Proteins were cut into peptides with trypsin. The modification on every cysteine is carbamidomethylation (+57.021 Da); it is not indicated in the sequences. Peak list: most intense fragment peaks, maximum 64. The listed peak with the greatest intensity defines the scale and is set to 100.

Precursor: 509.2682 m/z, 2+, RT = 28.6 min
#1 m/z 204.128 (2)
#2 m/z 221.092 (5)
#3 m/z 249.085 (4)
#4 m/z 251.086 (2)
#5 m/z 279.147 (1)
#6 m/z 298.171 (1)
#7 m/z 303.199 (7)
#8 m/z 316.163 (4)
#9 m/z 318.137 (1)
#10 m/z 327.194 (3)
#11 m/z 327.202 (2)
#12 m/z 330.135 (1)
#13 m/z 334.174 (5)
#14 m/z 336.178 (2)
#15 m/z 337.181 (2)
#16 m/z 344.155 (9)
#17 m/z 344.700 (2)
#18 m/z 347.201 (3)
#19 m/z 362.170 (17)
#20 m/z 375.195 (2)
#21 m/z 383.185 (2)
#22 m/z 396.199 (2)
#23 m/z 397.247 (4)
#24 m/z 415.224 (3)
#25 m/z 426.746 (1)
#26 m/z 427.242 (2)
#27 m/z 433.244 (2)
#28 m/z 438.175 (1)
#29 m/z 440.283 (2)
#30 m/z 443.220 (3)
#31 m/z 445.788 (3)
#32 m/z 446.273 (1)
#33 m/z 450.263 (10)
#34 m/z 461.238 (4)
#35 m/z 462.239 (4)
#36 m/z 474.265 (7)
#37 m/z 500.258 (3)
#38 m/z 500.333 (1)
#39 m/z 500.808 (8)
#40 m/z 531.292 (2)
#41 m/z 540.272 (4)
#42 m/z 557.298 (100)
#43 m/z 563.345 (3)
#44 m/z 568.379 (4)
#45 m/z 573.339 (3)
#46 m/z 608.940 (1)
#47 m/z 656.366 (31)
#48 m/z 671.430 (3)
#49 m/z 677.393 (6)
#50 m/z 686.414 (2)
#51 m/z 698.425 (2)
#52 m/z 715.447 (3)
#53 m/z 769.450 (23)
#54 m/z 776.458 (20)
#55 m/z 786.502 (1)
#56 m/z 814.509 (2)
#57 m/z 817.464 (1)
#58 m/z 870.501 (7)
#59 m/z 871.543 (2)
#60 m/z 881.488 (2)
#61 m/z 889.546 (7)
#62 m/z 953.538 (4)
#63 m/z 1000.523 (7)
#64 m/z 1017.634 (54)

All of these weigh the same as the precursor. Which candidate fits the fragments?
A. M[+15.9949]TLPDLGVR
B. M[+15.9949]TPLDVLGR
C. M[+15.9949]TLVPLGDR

It's C: M[+15.9949]TLVPLGDR. Looking at matched b and y ions, we get 4 for A, 2 for B and 6 for C.

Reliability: 0.99
Labelled peaks: {"557.298": "y5", "656.366": "y6", "769.450": "y7", "362.170": "b3", "870.501": "y8", "221.092": "a2", "334.174": "a3", "540.272": "y5-17", "461.238": "b4", "249.085": "b2", "443.220": "y4-17", "500.258": "parent-18^2", "427.242": "y8-17^2", "383.185": "int. PLGD", "433.244": "a4", "426.746": "y8-18^2", "298.171": "b3-64", "330.135": "y3-17"}
Apparently also in the isolation window: KIVNLFVGK, 2+, precursor 509.32. Ions: y3 303.199, y4 450.263, b5 568.379, y6 677.393, b6 715.447, y7 776.458, b7 814.509, y8 889.546